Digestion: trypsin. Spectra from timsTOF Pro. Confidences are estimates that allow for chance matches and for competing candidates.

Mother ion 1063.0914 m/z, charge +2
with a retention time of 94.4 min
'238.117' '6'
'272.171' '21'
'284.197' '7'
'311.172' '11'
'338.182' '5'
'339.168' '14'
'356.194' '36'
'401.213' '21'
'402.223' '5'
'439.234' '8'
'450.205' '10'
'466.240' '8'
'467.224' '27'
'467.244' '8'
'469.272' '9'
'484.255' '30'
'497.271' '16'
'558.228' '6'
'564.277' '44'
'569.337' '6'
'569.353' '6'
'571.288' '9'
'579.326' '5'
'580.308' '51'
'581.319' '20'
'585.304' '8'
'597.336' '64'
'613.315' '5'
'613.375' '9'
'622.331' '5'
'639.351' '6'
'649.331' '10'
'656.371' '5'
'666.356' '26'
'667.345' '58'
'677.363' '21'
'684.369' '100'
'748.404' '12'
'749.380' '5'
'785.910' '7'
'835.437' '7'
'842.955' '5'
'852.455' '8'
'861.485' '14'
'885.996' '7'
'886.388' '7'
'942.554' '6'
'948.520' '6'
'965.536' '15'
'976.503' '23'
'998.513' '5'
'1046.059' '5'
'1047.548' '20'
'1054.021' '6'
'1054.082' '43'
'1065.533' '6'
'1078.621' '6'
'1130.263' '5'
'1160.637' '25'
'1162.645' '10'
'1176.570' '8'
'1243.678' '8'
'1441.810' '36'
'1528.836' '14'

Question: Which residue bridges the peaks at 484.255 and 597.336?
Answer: A residue mass of 113.084, that of leucine or isoleucine (L/I), matches the observed gap of 113.081.

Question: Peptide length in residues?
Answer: Residues: 19.

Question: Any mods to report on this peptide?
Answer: No modification to report.

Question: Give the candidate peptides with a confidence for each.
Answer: QNIQLSPAILADLAIYEPR
Estimated confidence: high

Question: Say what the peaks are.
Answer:
mz,ion
272.171,y2
401.213,y3
564.277,y4
677.363,y5
748.404,y6
861.485,y7
976.503,y8
1047.548,y9
1160.637,y10
1441.810,y13
1528.836,y14
356.194,b3
484.255,b4
597.336,b5
684.369,b6
852.455,b8
965.536,b9
1078.621,b10
338.182,b3-H2O
339.168,b3-NH3
466.240,b4-H2O
467.224,b4-NH3
579.326,b5-H2O
580.308,b5-NH3
666.356,b6-H2O
667.345,b6-NH3
835.437,b8-NH3
948.520,b9-NH3
569.337,a5
656.371,a6
1054.082,p-H2O++

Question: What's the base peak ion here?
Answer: The peak at m/z 684.369 is the ion b6, which here means the first 6 residues (QNIQLS), charge 1+.

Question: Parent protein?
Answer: Uncharacterized protein (EDS130_LOCUS8879, A0A813YDP2, Adineta ricciae), residues 132 to 150; the same sequence is also encoded elsewhere (other genes: 5).